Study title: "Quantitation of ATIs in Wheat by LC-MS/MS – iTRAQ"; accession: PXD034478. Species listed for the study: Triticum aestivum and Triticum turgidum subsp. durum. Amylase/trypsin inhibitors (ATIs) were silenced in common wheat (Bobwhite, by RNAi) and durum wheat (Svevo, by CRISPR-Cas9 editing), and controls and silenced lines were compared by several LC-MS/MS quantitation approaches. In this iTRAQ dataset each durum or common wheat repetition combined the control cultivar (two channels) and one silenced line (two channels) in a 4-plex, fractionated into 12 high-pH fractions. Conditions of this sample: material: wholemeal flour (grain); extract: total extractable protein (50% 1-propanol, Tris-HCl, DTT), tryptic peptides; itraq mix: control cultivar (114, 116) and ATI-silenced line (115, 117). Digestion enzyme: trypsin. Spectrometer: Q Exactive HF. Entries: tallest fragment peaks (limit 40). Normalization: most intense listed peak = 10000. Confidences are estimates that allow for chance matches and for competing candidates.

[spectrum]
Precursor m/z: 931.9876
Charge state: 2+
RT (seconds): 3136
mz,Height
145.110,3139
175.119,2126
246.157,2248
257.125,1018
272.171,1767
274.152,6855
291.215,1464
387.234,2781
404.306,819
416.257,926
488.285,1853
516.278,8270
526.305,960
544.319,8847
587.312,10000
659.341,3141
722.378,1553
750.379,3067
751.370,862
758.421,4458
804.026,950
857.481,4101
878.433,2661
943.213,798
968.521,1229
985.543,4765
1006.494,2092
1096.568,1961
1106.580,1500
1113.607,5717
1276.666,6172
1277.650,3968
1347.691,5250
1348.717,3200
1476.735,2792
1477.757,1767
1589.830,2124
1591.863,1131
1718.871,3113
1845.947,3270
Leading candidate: [+144.1021]-ELEAYQQVVDQQLR
Probability correct: 99%
Calculated mass: 1861.9656 Da | Precursor mass error: -2.6 ppm | Explained intensity: 80% | Observed mass: 1861.961 Da | Residues whose order the peaks leave open: Q12-L13
Interpreted peaks: 145.110 (whole tag) | 175.119 (y1) | 246.157 (a1) | 257.125 (internal-QQ) | 274.152 (b1) | 387.234 (b2) | 416.257 (y3) | 488.285 (a3) | 516.278 (b3) | 526.305 (y4-H2O) | 544.319 (y4) | 587.312 (b4) | 659.341 (y5) | 722.378 (a5) | 750.379 (b5) | 758.421 (y6) | 857.481 (y7) | 878.433 (b6) | 968.521 (y8-NH3) | 985.543 (y8) | 1006.494 (b7) | 1096.568 (y9-NH3) | 1113.607 (y9) | 1276.666 (y10) | 1347.691 (y11) | 1476.735 (y12) | 1589.830 (y13)